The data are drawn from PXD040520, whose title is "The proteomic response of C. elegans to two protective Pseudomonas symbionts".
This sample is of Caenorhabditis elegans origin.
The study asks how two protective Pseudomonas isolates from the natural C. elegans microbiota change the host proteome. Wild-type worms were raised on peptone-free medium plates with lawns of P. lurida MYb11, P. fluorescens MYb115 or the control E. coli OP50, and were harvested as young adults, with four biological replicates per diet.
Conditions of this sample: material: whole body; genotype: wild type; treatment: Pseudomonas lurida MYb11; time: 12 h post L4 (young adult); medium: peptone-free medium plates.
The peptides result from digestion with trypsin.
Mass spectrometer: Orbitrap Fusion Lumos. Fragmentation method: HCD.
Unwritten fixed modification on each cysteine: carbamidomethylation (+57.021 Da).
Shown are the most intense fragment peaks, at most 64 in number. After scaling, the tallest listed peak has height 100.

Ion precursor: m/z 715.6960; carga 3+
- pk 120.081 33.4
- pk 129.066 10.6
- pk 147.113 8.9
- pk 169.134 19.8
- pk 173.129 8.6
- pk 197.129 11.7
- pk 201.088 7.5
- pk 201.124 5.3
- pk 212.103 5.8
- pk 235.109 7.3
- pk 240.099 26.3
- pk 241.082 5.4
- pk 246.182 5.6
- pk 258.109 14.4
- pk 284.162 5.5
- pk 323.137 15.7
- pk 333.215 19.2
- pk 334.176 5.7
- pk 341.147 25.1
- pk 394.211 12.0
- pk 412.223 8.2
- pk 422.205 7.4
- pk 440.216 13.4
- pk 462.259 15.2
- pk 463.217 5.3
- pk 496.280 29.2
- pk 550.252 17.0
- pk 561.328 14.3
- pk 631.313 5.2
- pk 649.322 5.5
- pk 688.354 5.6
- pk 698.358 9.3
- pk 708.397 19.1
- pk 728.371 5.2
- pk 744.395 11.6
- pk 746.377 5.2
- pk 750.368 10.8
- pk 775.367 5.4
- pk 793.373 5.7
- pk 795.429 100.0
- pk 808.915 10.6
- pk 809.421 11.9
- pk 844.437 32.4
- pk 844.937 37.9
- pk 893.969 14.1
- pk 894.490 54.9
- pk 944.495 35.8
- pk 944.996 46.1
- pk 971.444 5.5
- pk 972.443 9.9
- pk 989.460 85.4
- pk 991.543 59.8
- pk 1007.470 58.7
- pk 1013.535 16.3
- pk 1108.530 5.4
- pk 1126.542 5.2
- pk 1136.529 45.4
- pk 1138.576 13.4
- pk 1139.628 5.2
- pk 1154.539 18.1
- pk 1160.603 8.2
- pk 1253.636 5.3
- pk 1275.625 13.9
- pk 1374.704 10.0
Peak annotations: 147.113 = y1, 246.182 = y2, 333.215 = y3, 462.259 = y4, 561.328 = y5, 708.397 = y6, 795.429 = y7, 894.490 = y8, 991.543 = y9, 496.280 = y9^2+, 1275.625 = y11, 1374.704 = y12, 744.395 = y13^2+, 808.915 = y14^2+, 844.437 = y15^2+, 893.969 = y16^2+, 944.495 = y17^2+, 258.109 = b2, 1007.470 = b9, 1154.539 = b10, 240.099 = b2-18, 241.082 = b2-17, 341.147 = b3-18, 440.216 = b4-18, 989.460 = b9-18, 1136.529 = b10-18, 1126.542 = a10, 169.134 = int PV-28, 173.129 = int TV-28, 197.129 = int PV, 201.088 = int AE, 201.124 = int TV, 235.109 = int SF, 284.162 = int PVS, 334.176 = int VSF, 120.081 = immonium F, 809.421 = y14^2+ isotope, 844.937 = y15^2+ isotope, 944.996 = y17^2+ isotope
ID: EQTVAELVDFPVSFVESVK plus a sodium ion in place of a proton (+21.982 Da), site not determined
ID confidence: good, 90%
Other possibilities: -
Source protein: Vitellogenin-5 (vit-5, P06125); Residues: 1577-1595; Species: Caenorhabditis elegans; Observed mass: 2144.066 Da